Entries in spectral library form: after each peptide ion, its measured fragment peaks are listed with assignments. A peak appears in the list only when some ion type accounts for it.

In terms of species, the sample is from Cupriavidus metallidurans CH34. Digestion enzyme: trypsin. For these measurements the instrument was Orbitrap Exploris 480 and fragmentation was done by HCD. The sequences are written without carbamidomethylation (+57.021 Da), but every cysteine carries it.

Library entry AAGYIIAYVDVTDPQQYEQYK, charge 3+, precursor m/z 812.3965
200.1026 37 b3
310.1774 25 y2
335.1717 57 a4
363.1660 40 b4
448.2566 28 a5
476.2531 34 b5
542.2549 49 y8++
567.2730 20 y4
589.3356 21 b6
660.3665 23 b7
730.3431 39 y5
841.3788 30 y6-NH3
858.3999 34 y6
1083.5157 100 y8
1198.5560 19 y9
1299.5841 20 y10
Estimated confidence: secure, 99%

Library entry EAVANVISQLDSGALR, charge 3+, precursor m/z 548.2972
158.0918 19 y1-NH3
175.1189 74 y1
186.0874 30 int AN
201.0866 19 b2
201.1245 33 int IS
216.0973 48 int SQ
282.1464 38 b3-H2O
285.1535 20 int VAN
416.2635 36 y4
467.2271 21 b5-H2O
485.2341 23 b5
503.2936 100 y5
566.2928 29 b6-H2O
567.2821 31 b6-NH3
584.2990 16 b6
618.3204 88 y6
731.4070 36 y7
766.4053 18 b8-H2O
842.4354 26 y8-NH3
929.4780 25 y9-NH3
946.5010 67 y9
Estimated confidence: secure, 99%

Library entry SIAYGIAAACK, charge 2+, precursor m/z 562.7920
129.1022 5 y1-H2O
130.0864 2 y1-NH3
133.0435 3 immonium C(cam)
136.0753 16 immonium Y
143.1174 2 int GI-CO
147.1125 6 y1
171.1136 2 int GI
173.1283 100 a2
185.1282 2 int IA
201.1232 42 b2
207.1123 11 int AY-CO
214.1183 2 int AAA
232.0741 2 int AC
235.1085 3 int AY
242.1502 4 int GIA
244.1647 1 a3
254.1492 2 b3-H2O
272.1616 16 b3
289.1330 2 y2-H2O
292.1278 6 int AYG
307.1429 18 y2
313.1867 4 int GIAA
334.1765 2 int YGI
378.1800 13 y3
449.2164 12 y4
520.2538 18 y5
633.3406 4 y6
690.3609 22 y7
853.4247 11 y8
924.4575 17 y9
Estimated confidence: secure, 99%

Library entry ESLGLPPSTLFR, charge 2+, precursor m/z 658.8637
143.1175 5 int LG-CO
171.1130 6 int LG
173.1278 3 int SL-CO
175.1187 6 y1
189.0874 3 a2
199.0708 6 b2-H2O
201.1227 3 int SL
217.0819 5 b2
240.1337 2 int SLG-H2O
258.1440 5 int SLG
312.1549 14 b3-H2O
330.1673 2 b3
360.7046 5 y6++
369.1758 10 b4-H2O
387.1873 8 b4
409.2314 21 y7++
482.2620 2 b5-H2O
496.2733 2 int PPSTL
623.3525 3 y5
720.4033 13 y6
799.4471 4 y7-H2O
800.4319 9 y7-NH3
817.4559 100 y7
930.5397 4 y8
987.5595 13 y9
Estimated confidence: secure, 99%

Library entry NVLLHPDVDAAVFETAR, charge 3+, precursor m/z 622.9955
158.0936 7 y1-NH3
173.0924 7 int TA
175.1191 31 y1
186.1236 100 a2
213.0861 13 int PD
214.1192 26 b2
235.1173 7 int HP
246.1571 9 y2
249.1230 8 int FE-CO
251.1501 13 int LH
258.1089 11 int DAA
277.1185 12 int FE
312.1615 10 y5++
327.2021 11 b3
330.1768 10 y3-NH3
347.2034 29 y3
364.2343 24 int LLH
440.2888 7 b4
458.2372 6 y4-H2O
476.2459 47 y4
549.3535 6 a5
577.3449 23 b5
606.2917 7 y5-NH3
705.3510 16 y6-NH3
705.8430 8 y13-NH3++
714.3592 7 y13++
722.3851 44 y6
793.4210 27 y7
864.4572 14 y8
979.4885 12 y9
1003.5215 23 b9
1074.5557 28 b10
1078.5410 6 y10
1145.5864 29 b11
1290.6326 47 y12
Estimated confidence: secure, 99%